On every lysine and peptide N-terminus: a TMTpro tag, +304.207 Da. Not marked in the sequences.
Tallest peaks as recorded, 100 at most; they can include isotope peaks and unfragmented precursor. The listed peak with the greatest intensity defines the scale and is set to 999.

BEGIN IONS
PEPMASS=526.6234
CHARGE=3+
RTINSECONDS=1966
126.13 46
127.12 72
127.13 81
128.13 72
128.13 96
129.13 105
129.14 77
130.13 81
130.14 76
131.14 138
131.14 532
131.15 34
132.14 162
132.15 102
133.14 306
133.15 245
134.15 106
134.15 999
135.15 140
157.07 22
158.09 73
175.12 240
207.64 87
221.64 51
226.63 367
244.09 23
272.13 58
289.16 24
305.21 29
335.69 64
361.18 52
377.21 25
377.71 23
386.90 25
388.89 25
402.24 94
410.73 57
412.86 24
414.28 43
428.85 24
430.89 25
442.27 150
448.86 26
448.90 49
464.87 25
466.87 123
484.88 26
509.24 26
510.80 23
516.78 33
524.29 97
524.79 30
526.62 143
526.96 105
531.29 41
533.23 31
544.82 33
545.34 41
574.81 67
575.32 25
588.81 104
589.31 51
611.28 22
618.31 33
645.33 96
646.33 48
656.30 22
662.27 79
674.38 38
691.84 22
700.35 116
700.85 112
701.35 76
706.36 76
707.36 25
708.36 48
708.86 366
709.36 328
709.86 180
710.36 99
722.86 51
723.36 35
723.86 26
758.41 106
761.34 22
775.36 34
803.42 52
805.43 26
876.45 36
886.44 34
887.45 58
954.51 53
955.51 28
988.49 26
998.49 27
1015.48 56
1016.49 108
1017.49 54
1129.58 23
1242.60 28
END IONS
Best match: TREEINELNR (confidence 0.99)
Mods: only the fixed ones | Calculated monoisotopic mass: 1576.8494 Da | Matched intensity: 59% | Backbone bonds with an ion: 8 of 9 | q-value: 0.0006 | Precursor neutral mass: 1576.848 Da | Residues whose order the peaks leave open: T1-R2
Annotation: [(126.13, "tag reporter"), (127.12, "tag reporter"), (127.13, "tag reporter"), (128.13, "tag reporter"), (128.13, "tag reporter"), (129.13, "tag reporter"), (129.14, "tag reporter"), (130.13, "tag reporter"), (130.14, "tag reporter"), (131.14, "tag reporter"), (131.14, "tag reporter"), (131.15, "tag reporter"), (132.14, "tag reporter"), (132.15, "tag reporter"), (133.14, "tag reporter"), (133.15, "tag reporter"), (134.15, "tag reporter"), (134.15, "tag reporter"), (135.15, "tag reporter"), (158.09, "y(1)-NH3"), (175.12, "y(1)"), (272.13, "y(2)-NH3"), (289.16, "y(2)"), (305.21, "whole tag"), (402.24, "y(3)"), (410.73, "b(4)++"), (524.29, "b(6)++"), (524.79, "b(6)++ M+1"), (526.62, "precursor+++"), (526.96, "precursor+++ M+1"), (531.29, "y(4)"), (545.34, "b(2)-NH3"), (588.81, "b(7)++"), (589.31, "b(7)++ M+1"), (645.33, "y(5)"), (646.33, "y(5) M+1"), (674.38, "b(3)-NH3"), (758.41, "y(6)"), (803.42, "b(4)-NH3"), (887.45, "y(7)"), (998.49, "y(8)-H2O"), (1016.49, "y(8)"), (1017.49, "y(8) M+1")]

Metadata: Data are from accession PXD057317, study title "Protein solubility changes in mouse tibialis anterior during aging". Species sampled: Mus musculus. The study examines age-related changes in protein solubility (the insoluble proteome) in mouse tibialis anterior muscle. Soluble and insoluble tissue fractions from mice of different ages were labelled with 18-plex TMT, pooled, and fractionated before LC-MS/MS. Sample details: material: tibialis anterior muscle; fraction: 30. The proteins were cleaved with trypsin. The spectra come from Orbitrap Exploris 480, and fragmentation was by HCD.